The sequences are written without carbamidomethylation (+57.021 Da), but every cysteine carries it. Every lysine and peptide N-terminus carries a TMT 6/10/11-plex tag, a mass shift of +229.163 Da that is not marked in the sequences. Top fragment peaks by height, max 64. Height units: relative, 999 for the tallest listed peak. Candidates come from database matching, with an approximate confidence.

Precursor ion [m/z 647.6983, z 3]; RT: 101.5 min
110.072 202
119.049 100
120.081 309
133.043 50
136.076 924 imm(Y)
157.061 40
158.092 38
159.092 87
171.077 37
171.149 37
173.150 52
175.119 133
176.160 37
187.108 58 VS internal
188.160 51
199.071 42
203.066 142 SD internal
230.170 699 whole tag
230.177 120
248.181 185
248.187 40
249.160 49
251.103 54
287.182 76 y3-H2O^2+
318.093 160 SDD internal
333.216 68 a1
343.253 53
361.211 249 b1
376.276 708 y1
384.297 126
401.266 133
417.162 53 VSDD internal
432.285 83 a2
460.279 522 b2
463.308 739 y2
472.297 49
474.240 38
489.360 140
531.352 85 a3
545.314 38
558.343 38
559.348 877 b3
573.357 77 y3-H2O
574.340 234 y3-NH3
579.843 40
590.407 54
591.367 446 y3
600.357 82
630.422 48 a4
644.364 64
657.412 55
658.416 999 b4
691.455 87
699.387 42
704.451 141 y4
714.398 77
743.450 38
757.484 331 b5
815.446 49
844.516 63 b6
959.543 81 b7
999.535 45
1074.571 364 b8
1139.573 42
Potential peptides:
1. MVVVVSDDYLQSK (confidence 99%)
Modified residues: only the fixed ones
Elemental formula: C81[13C]8H147N17[15N]2O26S
Theoretical neutral mass: 1940.0694 Da
Mass error: +1.9 ppm
Matched intensity: 74%
Bonds covered: 12 of 12
Protein's organism: Homo sapiens
Order not fixed by the main ion series: none

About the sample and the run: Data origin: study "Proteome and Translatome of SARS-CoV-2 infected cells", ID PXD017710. Organism(s): Homo sapiens. Sample details: run type: fraction series; material: cells; fraction: 5. The protein sample was treated with trypsin for digestion. Fragmentation: HCD; instrument: Q Exactive HF.